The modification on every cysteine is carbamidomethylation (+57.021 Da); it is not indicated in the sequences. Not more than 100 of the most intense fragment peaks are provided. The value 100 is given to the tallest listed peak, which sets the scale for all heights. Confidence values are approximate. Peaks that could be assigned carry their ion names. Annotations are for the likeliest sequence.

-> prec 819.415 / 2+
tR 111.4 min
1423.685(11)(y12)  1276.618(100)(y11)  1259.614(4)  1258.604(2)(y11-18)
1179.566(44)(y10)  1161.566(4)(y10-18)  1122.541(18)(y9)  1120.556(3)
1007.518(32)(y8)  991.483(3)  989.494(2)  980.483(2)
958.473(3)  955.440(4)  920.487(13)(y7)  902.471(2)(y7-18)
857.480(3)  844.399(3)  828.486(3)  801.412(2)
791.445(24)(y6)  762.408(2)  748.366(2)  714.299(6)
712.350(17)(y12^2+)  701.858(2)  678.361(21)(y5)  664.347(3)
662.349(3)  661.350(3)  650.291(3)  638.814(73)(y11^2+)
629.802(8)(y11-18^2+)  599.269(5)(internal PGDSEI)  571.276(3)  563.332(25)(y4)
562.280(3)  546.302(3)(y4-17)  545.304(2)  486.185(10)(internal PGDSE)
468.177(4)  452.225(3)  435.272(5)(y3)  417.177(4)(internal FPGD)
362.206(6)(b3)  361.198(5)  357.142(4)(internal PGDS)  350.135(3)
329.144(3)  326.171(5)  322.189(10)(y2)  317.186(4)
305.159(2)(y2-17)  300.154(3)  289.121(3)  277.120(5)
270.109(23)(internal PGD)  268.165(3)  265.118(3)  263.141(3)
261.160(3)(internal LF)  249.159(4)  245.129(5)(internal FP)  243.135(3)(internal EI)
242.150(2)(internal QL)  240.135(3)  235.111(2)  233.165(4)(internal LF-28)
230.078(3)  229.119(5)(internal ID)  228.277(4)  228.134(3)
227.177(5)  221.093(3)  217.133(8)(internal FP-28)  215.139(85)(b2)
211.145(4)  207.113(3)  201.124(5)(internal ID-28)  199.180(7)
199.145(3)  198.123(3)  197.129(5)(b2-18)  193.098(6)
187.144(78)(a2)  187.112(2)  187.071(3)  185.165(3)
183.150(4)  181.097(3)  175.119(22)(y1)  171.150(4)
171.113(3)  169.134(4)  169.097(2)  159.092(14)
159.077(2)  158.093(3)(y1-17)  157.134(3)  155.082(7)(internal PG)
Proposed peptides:
  TLFPGDSEIDQLFR (confidence 99%)
Modifications: none | Monoisotopic mass: 1636.8097 Da | Explained intensity: 77% | Backbone bonds with an ion: 12 of 13 | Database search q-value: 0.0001 | Protein: cyclin-dependent kinase (CDK2, H6VMF4) | Protein positions: 202-215 | Precursor neutral mass: 1636.815 Da

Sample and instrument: Source organism: Bombyx mori. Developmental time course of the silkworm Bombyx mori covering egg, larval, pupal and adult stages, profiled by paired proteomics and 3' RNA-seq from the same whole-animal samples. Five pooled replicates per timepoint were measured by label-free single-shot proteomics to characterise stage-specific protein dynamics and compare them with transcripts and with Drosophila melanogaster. The sample: material: whole animal; time: egg, freshly laid (white); stage: egg. Proteolysis was carried out with trypsin. Spectra from Orbitrap Exploris 480, fragmentation method HCD.